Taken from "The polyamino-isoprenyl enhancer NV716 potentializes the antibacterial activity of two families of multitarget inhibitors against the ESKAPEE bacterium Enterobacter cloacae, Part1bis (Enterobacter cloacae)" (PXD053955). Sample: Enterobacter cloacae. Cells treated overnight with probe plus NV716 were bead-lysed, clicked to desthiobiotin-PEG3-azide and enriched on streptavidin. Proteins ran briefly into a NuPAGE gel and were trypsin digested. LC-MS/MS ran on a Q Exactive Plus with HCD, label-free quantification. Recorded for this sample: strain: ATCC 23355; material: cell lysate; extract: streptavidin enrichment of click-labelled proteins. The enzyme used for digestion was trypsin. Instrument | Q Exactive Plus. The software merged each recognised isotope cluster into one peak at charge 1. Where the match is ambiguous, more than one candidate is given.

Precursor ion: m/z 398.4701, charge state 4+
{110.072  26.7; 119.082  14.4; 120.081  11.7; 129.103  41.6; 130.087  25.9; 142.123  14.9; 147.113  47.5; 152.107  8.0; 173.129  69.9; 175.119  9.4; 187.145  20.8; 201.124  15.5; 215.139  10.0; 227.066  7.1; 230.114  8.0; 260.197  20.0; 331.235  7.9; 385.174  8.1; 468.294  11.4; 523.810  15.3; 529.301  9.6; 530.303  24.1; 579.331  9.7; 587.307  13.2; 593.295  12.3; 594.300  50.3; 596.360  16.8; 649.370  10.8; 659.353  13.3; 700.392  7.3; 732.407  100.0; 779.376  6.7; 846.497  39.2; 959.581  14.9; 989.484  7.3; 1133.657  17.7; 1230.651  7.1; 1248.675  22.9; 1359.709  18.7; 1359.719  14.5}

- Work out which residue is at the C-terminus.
  K, that is, lysine.

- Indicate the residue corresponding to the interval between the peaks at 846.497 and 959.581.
  A residue mass of 113.084, that of leucine or isoleucine (L/I), matches the observed gap of 113.084.

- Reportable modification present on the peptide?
  No.

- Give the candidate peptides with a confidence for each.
  LTQDSSLLHQHALK (prob. 99%)

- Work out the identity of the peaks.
  m/z 147.113: y1
m/z 260.197: y2
m/z 331.235: y3
m/z 468.294: y4
m/z 846.497: y7
m/z 959.581: y8
m/z 523.810: y9++
m/z 1133.657: y10
m/z 1248.675: y11
m/z 215.139: b2
m/z 129.103: y1-H2O
m/z 130.087: y1-NH3
m/z 579.331: y5-NH3
m/z 1359.709: y12-NH3
m/z 187.145: a2
m/z 173.129: internal-SL-CO
m/z 201.124: internal-SL
m/z 230.114: internal-TQ
m/z 110.072: immonium H